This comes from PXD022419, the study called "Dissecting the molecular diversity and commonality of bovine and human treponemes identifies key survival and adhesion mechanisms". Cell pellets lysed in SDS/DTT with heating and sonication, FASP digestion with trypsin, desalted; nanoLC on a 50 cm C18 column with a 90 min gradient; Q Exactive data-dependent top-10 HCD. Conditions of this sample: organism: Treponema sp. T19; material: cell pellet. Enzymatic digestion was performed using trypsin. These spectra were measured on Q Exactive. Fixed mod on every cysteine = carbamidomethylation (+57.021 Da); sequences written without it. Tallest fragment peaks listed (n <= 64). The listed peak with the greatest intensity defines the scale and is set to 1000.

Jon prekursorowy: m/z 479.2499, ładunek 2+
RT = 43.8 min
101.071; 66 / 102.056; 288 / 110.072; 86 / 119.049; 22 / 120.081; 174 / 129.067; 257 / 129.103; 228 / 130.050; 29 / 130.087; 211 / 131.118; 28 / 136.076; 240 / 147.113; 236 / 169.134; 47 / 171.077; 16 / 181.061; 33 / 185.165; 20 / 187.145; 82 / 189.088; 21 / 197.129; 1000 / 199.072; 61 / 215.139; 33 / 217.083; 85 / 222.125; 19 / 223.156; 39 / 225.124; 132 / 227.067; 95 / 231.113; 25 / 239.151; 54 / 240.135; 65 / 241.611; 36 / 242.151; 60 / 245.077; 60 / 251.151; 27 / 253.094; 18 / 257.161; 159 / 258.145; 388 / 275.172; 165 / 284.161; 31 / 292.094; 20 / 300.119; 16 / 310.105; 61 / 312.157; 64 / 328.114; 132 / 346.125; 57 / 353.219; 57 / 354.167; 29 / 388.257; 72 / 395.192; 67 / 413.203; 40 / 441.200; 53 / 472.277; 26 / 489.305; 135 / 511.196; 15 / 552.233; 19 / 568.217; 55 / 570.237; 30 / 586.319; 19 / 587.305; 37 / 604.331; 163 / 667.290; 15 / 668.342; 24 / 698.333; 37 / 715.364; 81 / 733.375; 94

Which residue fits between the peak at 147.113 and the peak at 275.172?
The gap amounts to 128.059; the matching residue is glutamine (Q) at residue mass 128.059.

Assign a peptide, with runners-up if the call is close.
(pyro)-QIEDTLQK, very strong

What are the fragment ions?
197.13 a2
258.15 y2-NH3
102.06 imm E
147.11 y1
129.10 y1-H2O
130.09 y1-NH3
275.17 y2
604.33 y5
257.16 y2-H2O
489.31 y4
328.11 internal EDT-H2O
225.12 b2
227.07 internal ED-H2O
733.38 y6
217.08 internal DT
187.15 internal TL-CO
715.36 y6-H2O
388.26 y3
101.07 imm Q
199.07 internal DT-H2O
242.15 internal LQ
245.08 internal ED
346.13 internal EDT
587.31 y5-NH3
215.14 internal TL
570.24 b5
354.17 b3
472.28 y4-NH3
189.09 internal DT-CO
552.23 b5-H2O
586.32 y5-H2O

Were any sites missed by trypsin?
None were missed.